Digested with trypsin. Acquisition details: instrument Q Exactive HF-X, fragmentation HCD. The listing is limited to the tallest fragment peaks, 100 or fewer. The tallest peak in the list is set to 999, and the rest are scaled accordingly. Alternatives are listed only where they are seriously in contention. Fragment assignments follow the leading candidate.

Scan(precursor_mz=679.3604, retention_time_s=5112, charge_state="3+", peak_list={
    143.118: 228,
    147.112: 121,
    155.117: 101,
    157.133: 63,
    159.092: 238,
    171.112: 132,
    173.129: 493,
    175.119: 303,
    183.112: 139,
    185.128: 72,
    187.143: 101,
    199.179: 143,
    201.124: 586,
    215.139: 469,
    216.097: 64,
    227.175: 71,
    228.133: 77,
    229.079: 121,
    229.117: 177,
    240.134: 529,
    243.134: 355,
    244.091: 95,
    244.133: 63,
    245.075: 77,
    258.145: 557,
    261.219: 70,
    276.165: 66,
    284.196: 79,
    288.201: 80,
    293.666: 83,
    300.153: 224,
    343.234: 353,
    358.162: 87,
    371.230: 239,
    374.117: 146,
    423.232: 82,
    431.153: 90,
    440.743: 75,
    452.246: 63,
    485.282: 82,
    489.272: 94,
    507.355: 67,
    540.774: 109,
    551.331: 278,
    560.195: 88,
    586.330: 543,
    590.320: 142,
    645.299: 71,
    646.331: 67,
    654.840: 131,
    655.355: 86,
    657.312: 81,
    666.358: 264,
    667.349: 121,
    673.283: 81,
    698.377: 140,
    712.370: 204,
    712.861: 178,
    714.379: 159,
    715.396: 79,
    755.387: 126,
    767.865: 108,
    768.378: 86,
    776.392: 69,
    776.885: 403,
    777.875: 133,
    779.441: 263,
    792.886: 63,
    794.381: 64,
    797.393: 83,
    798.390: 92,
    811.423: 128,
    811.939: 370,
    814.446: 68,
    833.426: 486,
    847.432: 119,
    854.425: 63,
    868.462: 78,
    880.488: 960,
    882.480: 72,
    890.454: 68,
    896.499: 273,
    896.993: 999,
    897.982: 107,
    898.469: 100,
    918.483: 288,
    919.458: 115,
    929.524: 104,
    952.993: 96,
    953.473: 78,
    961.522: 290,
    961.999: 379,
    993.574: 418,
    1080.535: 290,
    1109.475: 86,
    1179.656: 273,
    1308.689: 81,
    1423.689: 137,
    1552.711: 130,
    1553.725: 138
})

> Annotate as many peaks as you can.
175.119 (y1); 276.165 (y2); 423.232 (y3); 551.331 (y4); 666.358 (y5); 779.441 (y6); 880.488 (y7); 440.743 (y7²⁺); 993.574 (y8); 1179.656 (y9); 1308.689 (y10); 712.370 (y11²⁺); 776.885 (y12²⁺); 833.426 (y13²⁺); 918.483 (y15²⁺); 961.999 (y16²⁺); 201.124 (b2); 258.145 (b3); 371.230 (b4); 646.331 (y10-NH3²⁺); 768.378 (y12-NH3²⁺); 952.993 (y16-H2O²⁺); 953.473 (y16-NH3²⁺); 183.112 (b2-H2O); 240.134 (b3-H2O); 173.129 (a2); 343.234 (a4); 143.118 (int. GL-CO); 171.112 (int. GL); 187.143 (int. IT-CO); 199.179 (int. LI-CO); 215.139 (int. IT); 227.175 (int. LI); 229.117 (int. ID); 243.134 (int. IE); 245.075 (int. ED); 284.196 (int. GLI); 358.162 (int. IED); 374.117 (int. EDE); 431.153 (int. DEW); 159.092 (imm. W)

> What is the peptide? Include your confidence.
1. LSGLIEDEWITIDKFTR (99%)

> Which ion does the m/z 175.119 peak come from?
m/z 175.119 is assigned as y1, that is, the last residue (R), charge 1+.